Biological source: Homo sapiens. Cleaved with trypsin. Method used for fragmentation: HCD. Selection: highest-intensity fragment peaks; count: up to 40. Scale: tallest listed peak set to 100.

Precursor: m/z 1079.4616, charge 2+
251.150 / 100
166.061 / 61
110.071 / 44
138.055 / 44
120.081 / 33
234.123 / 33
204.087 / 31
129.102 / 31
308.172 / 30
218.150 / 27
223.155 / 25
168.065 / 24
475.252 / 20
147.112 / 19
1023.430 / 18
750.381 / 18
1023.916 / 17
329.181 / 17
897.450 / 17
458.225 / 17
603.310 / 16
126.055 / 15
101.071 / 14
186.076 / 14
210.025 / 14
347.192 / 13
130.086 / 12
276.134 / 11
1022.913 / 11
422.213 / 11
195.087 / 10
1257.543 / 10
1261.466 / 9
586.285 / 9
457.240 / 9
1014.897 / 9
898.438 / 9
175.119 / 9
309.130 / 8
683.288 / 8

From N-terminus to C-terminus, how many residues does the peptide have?
It has 18 residues.

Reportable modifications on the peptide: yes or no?
Yes. To report: carbamidomethylation on C6 and carbamidomethylation on C9.

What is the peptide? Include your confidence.
IHGNTC[+57.0215]SMC[+57.0215]EAFFQQEAK
Probability: 99%

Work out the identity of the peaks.
101.071 [imm. Q], 110.071 [imm. H], 120.081 [imm. F], 129.102 [y1-H2O+], 130.086 [y1-NH3+], 147.112 [y1+], 195.087 [int(HG)], 218.150 [y2+], 223.155 [a2+], 251.150 [b2+], 276.134 [int(FQ)], 308.172 [b3+], 309.130 [int(HGN)], 329.181 [y3-H2O+], 347.192 [y3+], 422.213 [b4+], 457.240 [y4-H2O+], 458.225 [y4-NH3+], 475.252 [y4+], 586.285 [y5-NH3+], 603.310 [y5+], 683.288 [b6+], 750.381 [y6+], 897.450 [y7+], 1022.913 [y17++], 1257.543 [y10+], 1261.466 [b11+]

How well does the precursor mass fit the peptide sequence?
m/z calculated: 1079.4612. Resulting error: +0.4 ppm.